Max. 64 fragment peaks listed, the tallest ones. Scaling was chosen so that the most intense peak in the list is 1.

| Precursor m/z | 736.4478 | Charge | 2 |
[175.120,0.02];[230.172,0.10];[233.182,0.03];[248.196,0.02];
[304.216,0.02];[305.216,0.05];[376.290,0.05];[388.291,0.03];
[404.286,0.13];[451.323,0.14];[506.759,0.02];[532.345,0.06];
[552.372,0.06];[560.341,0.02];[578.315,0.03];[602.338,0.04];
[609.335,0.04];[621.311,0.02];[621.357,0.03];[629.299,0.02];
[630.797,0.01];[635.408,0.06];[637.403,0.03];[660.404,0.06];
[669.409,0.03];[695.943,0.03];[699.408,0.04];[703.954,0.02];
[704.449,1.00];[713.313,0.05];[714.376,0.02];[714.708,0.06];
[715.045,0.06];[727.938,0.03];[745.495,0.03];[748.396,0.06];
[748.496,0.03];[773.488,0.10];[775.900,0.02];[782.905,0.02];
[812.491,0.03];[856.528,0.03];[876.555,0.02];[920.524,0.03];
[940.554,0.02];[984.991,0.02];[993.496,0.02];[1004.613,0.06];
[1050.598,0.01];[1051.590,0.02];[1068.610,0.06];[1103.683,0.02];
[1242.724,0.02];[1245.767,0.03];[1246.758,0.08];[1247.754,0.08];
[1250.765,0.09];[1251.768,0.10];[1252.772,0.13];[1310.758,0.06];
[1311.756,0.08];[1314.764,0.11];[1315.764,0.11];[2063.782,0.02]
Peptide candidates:
#1 [TMTpro]-VQQLM[Oxidation]TK[TMTpro] (prob. 99%)
Theoretical neutral mass: 1470.8725 Da | Bond coverage: 6 of 6 | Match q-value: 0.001 | Taxon: Mus musculus | Order not fixed by the main ion series: none
Marked peaks: y1 (451.323); y2 (552.372); y3 (699.408); y4 (812.491); y5 (940.554); y6 (1068.610); b1 (404.286); b2 (532.345); b3 (660.404); b4 (773.488); b5 (920.524); y3-CH4SO (635.408); y4-CH4SO (748.496); y5-CH4SO (876.555); y6-CH4SO (1004.613); y6-H2O (1050.598); y6-NH3 (1051.590); b5-CH4SO (856.528); a1 (376.290); a4 (745.495); precursor-CH4SO++ (704.449); precursor-NH3++ (727.938); cleaved tag (305.216)

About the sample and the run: The specimen is from Mus musculus. The sample: run type: fraction series; material: hippocampus; fraction: 14. Digestion protease: trypsin. The instrument was Orbitrap Exploris 480, and the fragmentation method was HCD.